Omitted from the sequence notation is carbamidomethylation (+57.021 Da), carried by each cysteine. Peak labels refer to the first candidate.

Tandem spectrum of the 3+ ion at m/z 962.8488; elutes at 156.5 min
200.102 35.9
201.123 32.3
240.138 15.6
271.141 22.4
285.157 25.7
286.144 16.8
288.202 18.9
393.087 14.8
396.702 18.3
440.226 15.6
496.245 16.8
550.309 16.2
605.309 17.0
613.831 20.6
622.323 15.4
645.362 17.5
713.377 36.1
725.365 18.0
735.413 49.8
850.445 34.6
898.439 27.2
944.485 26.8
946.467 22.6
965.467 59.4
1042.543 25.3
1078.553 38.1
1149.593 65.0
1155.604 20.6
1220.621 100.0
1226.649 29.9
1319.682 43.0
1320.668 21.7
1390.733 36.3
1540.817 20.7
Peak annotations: y6 = 735.413, y7 = 850.445, y8 = 965.467, y9 = 1078.553, y10 = 1149.593, y11 = 1220.621, y12 = 1319.682, y13 = 1390.733, b9 = 1042.543, b10 = 1155.604, b11 = 1226.649, b11++ = 613.831, b13++ = 713.377, b6-NH3 = 725.365, int AQ = 200.102, int SL = 201.123, int AQA = 271.141
Best match: VRQPFNVNSLAQAAAVAALDDTAFLQR
Confidence in the match: highly likely
PTMs: none | Precursor mass error: +3.4 ppm | Share of listed intensity explained: 67% | Backbone bonds with an ion: 12 of 26 | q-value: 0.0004 | From protein: Histidinol-phosphate aminotransferase (hisC, Q1LQH3) | Position in protein: 258-284 | Precursor neutral mass: 2885.525 Da | Order not shown by the fragments: V1-S9, Q12-A13, T22-R27

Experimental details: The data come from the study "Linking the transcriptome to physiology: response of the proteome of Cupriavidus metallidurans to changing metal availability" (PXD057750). Source organism: Cupriavidus metallidurans CH34. Conditions of this sample: medium: Tris-buffered mineral salt medium with sodium gluconate. The proteins underwent trypsin digestion. Which instrument and fragmentation? Orbitrap Exploris 480 and HCD.